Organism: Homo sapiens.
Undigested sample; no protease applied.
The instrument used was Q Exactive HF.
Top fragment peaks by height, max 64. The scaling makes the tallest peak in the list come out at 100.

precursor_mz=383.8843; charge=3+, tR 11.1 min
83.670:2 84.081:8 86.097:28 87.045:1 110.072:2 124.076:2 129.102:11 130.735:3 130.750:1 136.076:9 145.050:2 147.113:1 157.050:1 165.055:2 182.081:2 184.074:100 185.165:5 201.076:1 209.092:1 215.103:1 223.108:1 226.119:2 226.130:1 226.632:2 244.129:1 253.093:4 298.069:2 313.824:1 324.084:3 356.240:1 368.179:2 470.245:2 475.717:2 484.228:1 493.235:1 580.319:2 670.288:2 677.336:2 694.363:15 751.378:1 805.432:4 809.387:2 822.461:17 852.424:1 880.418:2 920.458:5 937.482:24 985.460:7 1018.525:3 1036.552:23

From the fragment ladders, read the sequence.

The precursor at m/z 383.8843, charge 3+, has a neutral mass of 1148.631 Da.

y series from the C-terminal end, starting value H2O + H+ (19.018):
y1 147.113: +128.095 = K
y ion 580.319: +433.206 = an open gap
y ion 694.363: +114.044 = N
y ion 822.461: +128.098 = K
y ion 937.482: +115.021 = D
y ion 1036.552: +99.070 = V
Going from the last y ion to the whole peptide (MH+): 113.09 = L/I

Together the steps give LVDKN(433.206 Da)K, with each open stretch written as its mass. L stands for leucine or isoleucine, which have the same mass.

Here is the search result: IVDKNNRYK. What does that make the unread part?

NRY weighs 433.207, for the gap of 433.206.
Calculated mass 1148.630 Da; observed 1148.631 Da.

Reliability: secure
Peaks accounted for:
* 147.11 = y1
* 580.32 = y4
* 694.36 = y5
* 822.46 = y6
* 937.48 = y7
* 1036.55 = y8
* 129.10 = y1-H2O
* 677.34 = y5-NH3
* 805.43 = y6-NH3
* 920.46 = y7-NH3
* 185.17 = a2
* 215.10 = int VD
* 244.13 = int DK
* 84.08 = K-NH3 immonium
* 86.10 = L/I immonium
* 136.08 = Y immonium